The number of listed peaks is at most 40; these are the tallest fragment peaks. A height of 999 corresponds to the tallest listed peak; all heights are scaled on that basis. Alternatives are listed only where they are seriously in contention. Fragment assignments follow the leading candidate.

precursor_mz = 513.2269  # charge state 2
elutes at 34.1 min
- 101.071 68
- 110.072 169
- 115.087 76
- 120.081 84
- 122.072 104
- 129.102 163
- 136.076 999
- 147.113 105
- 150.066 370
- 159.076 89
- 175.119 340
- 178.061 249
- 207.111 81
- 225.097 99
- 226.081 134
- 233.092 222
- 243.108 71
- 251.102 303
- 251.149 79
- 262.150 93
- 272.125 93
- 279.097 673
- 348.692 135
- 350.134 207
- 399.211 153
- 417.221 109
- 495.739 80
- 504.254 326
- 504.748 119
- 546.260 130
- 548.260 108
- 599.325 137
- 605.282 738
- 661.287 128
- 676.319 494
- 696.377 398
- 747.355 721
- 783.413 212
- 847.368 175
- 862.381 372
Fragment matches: 175.119 [y1]; 417.221 [y3]; 548.260 [y4]; 605.282 [y5]; 676.319 [y6]; 747.355 [y7]; 862.381 [y8]; 279.097 [b2]; 350.134 [b3]; 399.211 [y3-H2O]; 251.102 [a2]; 243.108 [int QN]; 101.071 [imm(Q)]; 136.076 [imm(Y)]
Candidate peptides:
* YDAAGMQNR	0.99
Formula: C41H64N14O15S | Monoisotopic mass: 1024.4396 Da | Source protein: Broad substrate specificity ATP-binding cassette transporter ABCG2 (Abcg2, Q7TMS5) | Residues: 418-426 | Observed mass: 1024.439 Da

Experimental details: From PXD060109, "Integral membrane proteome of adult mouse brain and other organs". Taxon: Mus musculus. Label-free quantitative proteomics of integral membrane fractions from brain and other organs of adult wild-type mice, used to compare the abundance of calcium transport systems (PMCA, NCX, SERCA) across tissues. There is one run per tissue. The sample: genotype: wild type; material: intestine; extract: integral membrane fraction (carbonate-extracted); time: adult. Protein cleavage by trypsin.